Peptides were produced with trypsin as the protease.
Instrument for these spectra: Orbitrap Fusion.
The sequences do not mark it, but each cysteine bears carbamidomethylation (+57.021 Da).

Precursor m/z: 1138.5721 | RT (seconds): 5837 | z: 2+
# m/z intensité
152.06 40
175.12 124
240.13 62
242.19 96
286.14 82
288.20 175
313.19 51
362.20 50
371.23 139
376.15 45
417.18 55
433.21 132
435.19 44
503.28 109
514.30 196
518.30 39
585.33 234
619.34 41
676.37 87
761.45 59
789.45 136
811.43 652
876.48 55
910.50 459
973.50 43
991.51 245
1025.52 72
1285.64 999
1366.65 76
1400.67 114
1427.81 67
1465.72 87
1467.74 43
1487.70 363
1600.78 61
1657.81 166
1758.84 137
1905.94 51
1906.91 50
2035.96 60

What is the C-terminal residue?
Arginine [R].

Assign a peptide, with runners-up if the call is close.
IKEFTGISDPYDVPEAPELR
P(correct): 99%

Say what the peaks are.
175.12 y1, 288.20 y2, 514.30 y4, 585.33 y5, 811.43 y7, 910.50 y8, 1025.52 y9, 1285.64 y11, 1400.67 y12, 1487.70 y13, 1600.78 y14, 1657.81 y15, 1758.84 y16, 242.19 b2, 371.23 b3, 518.30 b4, 619.34 b5, 676.37 b6, 789.45 b7, 876.48 b8, 991.51 b9, 1366.65 b12, 1465.72 b13, 973.50 b9-18, 761.45 a7, 376.15 internal DPY, 435.19 internal EFTG

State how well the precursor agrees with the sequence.
The error is -3.3 ppm, given a calculated m/z of 1138.5759.

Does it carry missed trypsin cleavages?
n = 1; after K2.

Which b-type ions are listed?
b2, b3, b4, b5, b6, b7, b8, b9, b12 and b13.